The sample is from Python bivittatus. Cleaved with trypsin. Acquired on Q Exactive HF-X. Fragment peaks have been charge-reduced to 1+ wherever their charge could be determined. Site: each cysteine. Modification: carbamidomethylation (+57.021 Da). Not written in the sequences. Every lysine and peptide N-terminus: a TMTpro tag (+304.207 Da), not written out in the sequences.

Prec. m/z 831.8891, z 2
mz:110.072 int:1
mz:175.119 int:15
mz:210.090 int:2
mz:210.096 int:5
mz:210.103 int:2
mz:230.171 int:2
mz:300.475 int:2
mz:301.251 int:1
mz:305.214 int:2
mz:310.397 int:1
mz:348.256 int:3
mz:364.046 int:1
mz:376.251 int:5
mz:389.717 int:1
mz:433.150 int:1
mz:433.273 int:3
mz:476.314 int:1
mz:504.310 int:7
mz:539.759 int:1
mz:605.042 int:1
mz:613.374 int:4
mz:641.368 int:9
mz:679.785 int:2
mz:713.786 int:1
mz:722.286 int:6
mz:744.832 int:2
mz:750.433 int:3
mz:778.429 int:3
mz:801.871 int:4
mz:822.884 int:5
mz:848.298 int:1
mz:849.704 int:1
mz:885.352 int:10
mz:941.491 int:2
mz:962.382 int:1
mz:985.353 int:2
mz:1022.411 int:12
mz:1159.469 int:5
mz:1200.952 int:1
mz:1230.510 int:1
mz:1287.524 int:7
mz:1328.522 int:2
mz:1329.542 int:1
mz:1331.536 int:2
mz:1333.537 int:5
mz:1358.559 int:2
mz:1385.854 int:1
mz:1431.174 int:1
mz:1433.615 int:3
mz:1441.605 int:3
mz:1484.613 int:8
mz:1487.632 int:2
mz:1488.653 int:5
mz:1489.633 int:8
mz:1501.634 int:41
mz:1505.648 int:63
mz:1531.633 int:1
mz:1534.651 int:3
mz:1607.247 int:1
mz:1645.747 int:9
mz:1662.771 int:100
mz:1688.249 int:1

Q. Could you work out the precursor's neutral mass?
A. 1661.764 Da. Working: subtract the proton mass 1.00728 from the m/z, then multiply by 2.

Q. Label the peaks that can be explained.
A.
- 175.119: y1 +R
- 722.286: y6
- 885.352: y7 +Y
- 1022.411: y8 +H
- 1159.469: y9 +H
- 1230.510: y10 +A
- 1287.524: y11 +G
- 376.251: b1 +A
- 433.273: b2 +G
- 504.310: b3 +A
- 641.368: b4 +H
- 778.429: b5 +H
- 941.491: b6 +Y
- 1488.653: b11
- 744.832: b11++
- 433.150: y3-NH3
- 348.256: a1
- 476.314: a3
- 613.374: a4
- 750.433: a5
- 822.884: precursor-H2O++
- 1662.771: precursor
- 110.072: H immonium
- 305.214: intact tag

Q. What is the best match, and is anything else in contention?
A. AGAHHYGSQCDR [confident, 99%]

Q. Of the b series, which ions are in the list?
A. b1, b2, b3, b4, b5, b6 and b11.

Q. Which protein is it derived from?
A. NADH dehydrogenase [ubiquinone] 1 alpha subcomplex subunit 8 (NDUFA8, A0A9F2RB69), residues 20 to 31.

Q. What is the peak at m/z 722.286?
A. m/z 722.286 corresponds to y6, i.e. the last 6 residues (GSQCDR), charge 1+.

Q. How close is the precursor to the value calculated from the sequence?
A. We calculate m/z 831.8899, so the error is -1.0 ppm.